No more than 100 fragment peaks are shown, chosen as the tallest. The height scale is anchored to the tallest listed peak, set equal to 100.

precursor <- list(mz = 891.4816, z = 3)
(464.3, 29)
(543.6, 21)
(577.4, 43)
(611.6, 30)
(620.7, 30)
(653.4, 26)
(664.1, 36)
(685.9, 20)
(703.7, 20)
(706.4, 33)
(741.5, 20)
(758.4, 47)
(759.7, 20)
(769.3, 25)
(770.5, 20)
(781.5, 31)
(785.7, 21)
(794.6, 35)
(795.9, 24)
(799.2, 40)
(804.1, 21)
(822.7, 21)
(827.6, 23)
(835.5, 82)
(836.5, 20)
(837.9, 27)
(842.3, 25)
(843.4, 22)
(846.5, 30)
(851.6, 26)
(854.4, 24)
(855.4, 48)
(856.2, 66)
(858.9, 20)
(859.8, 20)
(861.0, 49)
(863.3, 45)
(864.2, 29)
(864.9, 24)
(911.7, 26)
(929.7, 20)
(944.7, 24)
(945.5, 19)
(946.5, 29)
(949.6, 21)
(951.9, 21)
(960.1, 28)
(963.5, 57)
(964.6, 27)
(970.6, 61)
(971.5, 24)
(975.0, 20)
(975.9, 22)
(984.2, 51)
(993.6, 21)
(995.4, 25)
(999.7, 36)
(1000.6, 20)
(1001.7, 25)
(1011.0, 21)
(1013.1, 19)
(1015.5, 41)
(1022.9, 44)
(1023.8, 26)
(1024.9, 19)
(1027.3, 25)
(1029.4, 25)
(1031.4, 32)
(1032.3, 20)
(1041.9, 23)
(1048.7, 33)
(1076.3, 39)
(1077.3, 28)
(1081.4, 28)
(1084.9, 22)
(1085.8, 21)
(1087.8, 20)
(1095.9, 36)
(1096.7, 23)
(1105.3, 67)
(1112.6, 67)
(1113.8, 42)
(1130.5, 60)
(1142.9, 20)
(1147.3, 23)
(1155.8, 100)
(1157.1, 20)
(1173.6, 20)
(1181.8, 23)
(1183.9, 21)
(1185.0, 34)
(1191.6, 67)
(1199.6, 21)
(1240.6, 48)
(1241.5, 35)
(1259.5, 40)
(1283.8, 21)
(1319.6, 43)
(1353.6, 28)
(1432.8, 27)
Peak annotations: 464.3 y4; 577.4 y5; 706.4 y6; 835.5 y7; 963.5 y8; 1191.6 y10; 1319.6 y11; 1432.8 y12; 951.9 y16²⁺; 1112.6 b10; 620.7 b11²⁺; 741.5 b13²⁺; 799.2 b14²⁺; 855.4 b15²⁺; 984.2 b17²⁺; 1048.7 b18²⁺; 1105.3 b19²⁺; 1155.8 b20²⁺; 1199.6 b21²⁺; 1173.6 y10-H2O; 1240.6 b11 or b22-H2O²⁺; 836.5 y7 13C; 964.6 y8 13C; 1113.8 b10 13C
Likeliest peptide: LRQLATSQTLQLQDLQEELTSTR
Assignment confidence: very high
Not ruled out: n/a
Mods: none
Calculated mass: 2671.4141 Da
Mass error: +3.3 ppm
Intensity explained: 33%
Bond coverage: 13 of 22
Source protein: Mitochondria-eating protein (SPATA18, E1BW58)
Location: 112-134
Neutral mass: 2671.423 Da

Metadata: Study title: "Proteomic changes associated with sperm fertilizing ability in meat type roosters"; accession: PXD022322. The biological material was derived from Gallus gallus. Sample conditions: material: spermatozoa. Protein digestion was performed with trypsin. Spectra from LTQ Orbitrap Velos. Fragment masses are of low resolution, good to about 0.5 m/z.